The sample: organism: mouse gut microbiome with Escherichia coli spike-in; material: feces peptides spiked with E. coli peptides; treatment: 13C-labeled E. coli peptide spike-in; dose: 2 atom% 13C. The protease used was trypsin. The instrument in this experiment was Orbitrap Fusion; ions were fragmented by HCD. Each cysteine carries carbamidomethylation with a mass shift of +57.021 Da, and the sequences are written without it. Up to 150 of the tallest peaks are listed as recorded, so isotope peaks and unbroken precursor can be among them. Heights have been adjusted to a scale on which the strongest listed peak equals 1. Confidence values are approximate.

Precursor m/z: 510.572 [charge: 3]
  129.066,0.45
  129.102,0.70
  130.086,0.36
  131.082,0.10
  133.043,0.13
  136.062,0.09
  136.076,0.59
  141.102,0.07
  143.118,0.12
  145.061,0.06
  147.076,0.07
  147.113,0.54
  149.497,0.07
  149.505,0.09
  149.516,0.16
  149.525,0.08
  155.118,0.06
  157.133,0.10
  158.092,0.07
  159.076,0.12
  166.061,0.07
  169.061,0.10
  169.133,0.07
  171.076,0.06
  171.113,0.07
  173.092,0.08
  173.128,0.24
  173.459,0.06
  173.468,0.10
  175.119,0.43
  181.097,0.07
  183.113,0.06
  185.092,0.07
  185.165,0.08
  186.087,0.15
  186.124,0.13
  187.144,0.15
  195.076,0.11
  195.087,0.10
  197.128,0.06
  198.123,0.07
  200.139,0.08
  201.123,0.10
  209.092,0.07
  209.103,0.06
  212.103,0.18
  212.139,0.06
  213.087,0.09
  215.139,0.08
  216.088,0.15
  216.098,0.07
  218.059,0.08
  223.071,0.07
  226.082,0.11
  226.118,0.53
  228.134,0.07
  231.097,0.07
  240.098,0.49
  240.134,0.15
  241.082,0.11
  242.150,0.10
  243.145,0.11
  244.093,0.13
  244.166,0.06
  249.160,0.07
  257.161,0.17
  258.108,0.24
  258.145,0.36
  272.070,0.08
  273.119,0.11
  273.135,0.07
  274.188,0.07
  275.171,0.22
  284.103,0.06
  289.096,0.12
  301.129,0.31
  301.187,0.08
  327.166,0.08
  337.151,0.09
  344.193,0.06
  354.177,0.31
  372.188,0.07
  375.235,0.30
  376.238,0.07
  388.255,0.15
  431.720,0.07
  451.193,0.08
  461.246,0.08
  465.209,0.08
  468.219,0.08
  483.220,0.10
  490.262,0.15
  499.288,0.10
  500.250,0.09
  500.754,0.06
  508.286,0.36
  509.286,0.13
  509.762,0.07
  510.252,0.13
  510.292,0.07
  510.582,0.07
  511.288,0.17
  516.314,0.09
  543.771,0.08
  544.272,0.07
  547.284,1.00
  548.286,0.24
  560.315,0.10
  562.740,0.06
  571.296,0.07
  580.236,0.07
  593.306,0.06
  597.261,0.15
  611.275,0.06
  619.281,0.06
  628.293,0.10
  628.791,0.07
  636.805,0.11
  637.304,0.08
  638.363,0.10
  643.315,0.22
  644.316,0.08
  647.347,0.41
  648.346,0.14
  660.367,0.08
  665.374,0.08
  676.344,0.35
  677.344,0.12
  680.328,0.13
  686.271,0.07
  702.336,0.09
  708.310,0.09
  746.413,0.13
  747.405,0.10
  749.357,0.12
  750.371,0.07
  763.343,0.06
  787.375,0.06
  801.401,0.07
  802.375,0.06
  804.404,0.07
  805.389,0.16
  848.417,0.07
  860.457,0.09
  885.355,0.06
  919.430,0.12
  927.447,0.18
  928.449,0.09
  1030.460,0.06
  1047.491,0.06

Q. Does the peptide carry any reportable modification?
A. No, none.

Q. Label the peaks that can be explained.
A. 129.102 = y1-H2O | 130.086 = y1-NH3 | 133.043 = imm. C(cam) | 147.113 = y1 | 240.098 = b2-H2O | 241.082 = b2-NH3 | 257.161 = y2-H2O | 258.108 = b2 | 258.145 = y2-NH3 | 275.171 = y2 | 327.166 = a3 | 337.151 = b3-H2O | 354.177 = int(QPQ) | 388.255 = y3 | 465.209 = b4-H2O | 468.219 = int(PQQN) | 483.220 = b4 | 499.288 = y4-NH3 | 516.314 = y4 | 597.261 = int(PQQNE) | 611.275 = b5 | 628.293 = y10-NH3^2 | 628.791 = y10-NH3^2 M+1 | 636.805 = y10^2 | 637.304 = y10^2 M+1 | 676.344 = y5 | 677.344 = y5 M+1 | 787.375 = y6-H2O | 805.389 = y6 | 919.430 = y7 | 1030.460 = y8-NH3 | 1047.491 = y8

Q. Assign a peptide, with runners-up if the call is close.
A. EQPQQNECQIQK (prob. 99%)